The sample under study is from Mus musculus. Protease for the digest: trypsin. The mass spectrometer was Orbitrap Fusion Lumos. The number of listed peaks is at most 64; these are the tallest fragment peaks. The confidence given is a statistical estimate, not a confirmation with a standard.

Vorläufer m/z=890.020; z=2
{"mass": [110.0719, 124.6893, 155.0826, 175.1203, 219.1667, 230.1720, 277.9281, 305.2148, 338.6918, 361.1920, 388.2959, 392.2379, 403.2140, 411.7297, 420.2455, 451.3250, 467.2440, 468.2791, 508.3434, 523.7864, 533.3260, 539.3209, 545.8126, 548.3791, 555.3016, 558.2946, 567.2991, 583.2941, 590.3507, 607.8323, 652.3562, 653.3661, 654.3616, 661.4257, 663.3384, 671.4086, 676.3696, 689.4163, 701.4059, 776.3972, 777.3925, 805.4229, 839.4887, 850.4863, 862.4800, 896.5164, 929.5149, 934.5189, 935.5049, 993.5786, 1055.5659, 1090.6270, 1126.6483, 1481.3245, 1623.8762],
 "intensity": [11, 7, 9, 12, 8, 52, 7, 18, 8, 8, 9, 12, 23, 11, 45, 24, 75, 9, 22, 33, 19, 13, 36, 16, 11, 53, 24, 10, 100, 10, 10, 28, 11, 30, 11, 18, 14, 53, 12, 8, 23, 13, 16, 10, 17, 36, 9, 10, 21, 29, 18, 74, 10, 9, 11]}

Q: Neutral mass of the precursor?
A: Mass (neutral) 1778.025 Da, computed as (m/z − 1.00728) × 2.

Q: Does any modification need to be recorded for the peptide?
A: Yes, this peptide has a TMTpro tag on the N-terminus and a TMTpro tag on K12.

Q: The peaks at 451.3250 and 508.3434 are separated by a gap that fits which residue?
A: gap=57.0184; residue=glycine (G); residue mass=57.0215

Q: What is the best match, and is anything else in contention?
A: (tmtpro)-DLGVPPGPAYGK(tmtpro)
Confidence: firm, 99%
Could also be: none

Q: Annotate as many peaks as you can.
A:
590.3507 → b3
1090.6270 → y8
689.4163 → b4
420.2455 → b1
545.8126 → y8++
896.5164 → y6
661.4257 → a4
993.5786 → y7
451.3250 → y1
508.3434 → y2
533.3260 → b2
305.2148 → intact tag
671.4086 → y3
839.4887 → y5
583.2941 → internal PPGPAY

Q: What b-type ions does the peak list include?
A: b1, b2, b3 and b4.

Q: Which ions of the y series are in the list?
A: y1, y2, y3, y5, y6, y7 and y8.

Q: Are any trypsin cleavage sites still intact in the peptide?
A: Zero.

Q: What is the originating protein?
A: Zinc phosphodiesterase ELAC protein 1 (Elac1, Q8VEB6), residues 206 to 217.